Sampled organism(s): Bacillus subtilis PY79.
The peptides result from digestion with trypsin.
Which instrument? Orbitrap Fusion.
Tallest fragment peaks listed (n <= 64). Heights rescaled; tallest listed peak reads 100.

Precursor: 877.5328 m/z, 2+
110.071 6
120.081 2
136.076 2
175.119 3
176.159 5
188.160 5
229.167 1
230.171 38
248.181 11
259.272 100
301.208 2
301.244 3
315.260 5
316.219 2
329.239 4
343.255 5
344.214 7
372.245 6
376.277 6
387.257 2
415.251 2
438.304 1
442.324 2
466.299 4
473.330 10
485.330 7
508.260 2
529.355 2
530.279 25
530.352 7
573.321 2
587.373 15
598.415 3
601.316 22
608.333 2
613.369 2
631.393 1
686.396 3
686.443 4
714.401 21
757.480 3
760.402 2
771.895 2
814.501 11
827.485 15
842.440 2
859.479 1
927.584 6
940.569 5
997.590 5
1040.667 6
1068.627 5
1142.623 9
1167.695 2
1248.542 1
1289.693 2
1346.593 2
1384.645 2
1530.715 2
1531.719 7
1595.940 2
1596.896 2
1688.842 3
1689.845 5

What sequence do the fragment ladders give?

A precursor at m/z 877.5328 with charge 2+ means a neutral mass of 1753.051 Da.

y series, read from the C-terminus, starting from water plus a proton (19.018):
y1 376.277: +357.259 = K(+229.16)
y2 473.330: +97.053 = P
y3 530.352: +57.022 = G
y4 587.373: +57.021 = G
y5 686.443: +99.070 = V
y6 757.480: +71.037 = A
y7 814.501: +57.021 = G
y8 927.584: +113.083 = L/I
y9 1040.667: +113.083 = L/I
From: last y ion; to: whole peptide (MH+); difference: 713.39 = a stretch of undetermined residues

The b ions, taken from the N-terminus, build up from a proton (1.007):
b1 344.214: +343.207 = N with the terminal +229.16
b2 415.251: +71.037 = A
b3 530.279: +115.028 = D
b4 601.316: +71.037 = A
b5 714.401: +113.085 = L/I
b6 827.485: +113.084 = L/I
b7 940.569: +113.084 = L/I
b8 997.590: +57.021 = G
b9 1068.627: +71.037 = A
b10 1167.695: +99.068 = V

It matches (tmt)-NADAILLGAVGGPK(tmt), which is 1753.050 Da by calculation. These steps cannot tell L from I.

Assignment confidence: confident
Fragment ions:
376.277 y1
473.330 y2
530.352 y3
587.373 y4
686.443 y5
757.480 y6
814.501 y7
927.584 y8
1040.667 y9
344.214 b1
415.251 b2
530.279 b3
601.316 b4
714.401 b5
827.485 b6
940.569 b7
997.590 b8
1068.627 b9
1167.695 b10
316.219 a1
387.257 a2
573.321 a4
230.171 tag ion